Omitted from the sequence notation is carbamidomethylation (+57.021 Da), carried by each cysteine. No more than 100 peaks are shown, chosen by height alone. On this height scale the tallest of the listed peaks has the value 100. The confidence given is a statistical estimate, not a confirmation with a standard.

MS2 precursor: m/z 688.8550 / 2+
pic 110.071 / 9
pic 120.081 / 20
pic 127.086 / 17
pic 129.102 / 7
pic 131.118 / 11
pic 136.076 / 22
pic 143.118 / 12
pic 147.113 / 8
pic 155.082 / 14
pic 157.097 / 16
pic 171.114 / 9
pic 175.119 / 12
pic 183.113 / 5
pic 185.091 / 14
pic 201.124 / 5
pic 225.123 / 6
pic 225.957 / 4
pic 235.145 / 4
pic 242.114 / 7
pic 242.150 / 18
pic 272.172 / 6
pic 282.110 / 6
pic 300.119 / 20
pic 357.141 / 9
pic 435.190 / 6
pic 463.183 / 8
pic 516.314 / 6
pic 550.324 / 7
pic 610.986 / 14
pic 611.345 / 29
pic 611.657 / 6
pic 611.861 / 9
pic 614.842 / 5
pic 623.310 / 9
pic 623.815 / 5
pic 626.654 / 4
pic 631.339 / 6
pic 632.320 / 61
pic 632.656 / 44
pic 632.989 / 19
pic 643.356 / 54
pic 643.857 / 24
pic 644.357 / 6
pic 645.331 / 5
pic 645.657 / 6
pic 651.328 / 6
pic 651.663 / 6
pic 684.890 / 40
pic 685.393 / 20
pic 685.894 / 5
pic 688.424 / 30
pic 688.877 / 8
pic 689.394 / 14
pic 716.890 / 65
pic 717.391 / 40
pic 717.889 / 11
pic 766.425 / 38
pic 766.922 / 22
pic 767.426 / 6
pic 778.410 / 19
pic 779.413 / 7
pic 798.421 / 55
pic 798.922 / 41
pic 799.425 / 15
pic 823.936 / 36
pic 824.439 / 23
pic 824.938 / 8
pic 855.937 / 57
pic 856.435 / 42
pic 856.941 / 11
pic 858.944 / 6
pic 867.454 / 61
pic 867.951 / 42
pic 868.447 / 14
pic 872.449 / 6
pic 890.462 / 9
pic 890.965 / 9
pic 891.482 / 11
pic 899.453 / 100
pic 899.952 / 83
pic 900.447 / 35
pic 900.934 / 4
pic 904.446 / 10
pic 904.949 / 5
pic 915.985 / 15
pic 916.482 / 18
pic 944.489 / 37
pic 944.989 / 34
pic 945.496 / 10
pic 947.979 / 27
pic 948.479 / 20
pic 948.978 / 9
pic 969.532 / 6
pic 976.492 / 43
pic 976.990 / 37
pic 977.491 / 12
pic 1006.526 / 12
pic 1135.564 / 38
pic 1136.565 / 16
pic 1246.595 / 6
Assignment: IQEDIFDIIDR, 99%
Mass error: -2.1 ppm
Matched intensity: 13%
Backbone bonds with an ion: 8 of 10
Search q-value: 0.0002
Order taken from the database: I8-D10
Annotated peaks: y1 at 175.119; y4 at 516.314; y5 at 631.339; y6 at 778.410; y7 at 891.482; y8 at 1006.526; y9 at 1135.564; y10^2+ at 632.320; b2 at 242.150; y10-NH3 at 1246.595; y10-H2O^2+ at 623.310; b2-NH3 at 225.123; immonium F at 120.081; y10-H2O^2+ iso1 at 623.815; y6 iso1 at 779.413; y9 iso1 at 1136.565

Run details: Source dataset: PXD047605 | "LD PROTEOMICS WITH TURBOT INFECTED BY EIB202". Sample species: Scophthalmus maximus. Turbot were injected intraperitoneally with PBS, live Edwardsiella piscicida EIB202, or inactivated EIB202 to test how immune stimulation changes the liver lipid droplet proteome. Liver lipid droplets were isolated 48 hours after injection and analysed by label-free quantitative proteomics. Digestion: trypsin. For these measurements the instrument was Q Exactive HF and fragmentation was done by HCD.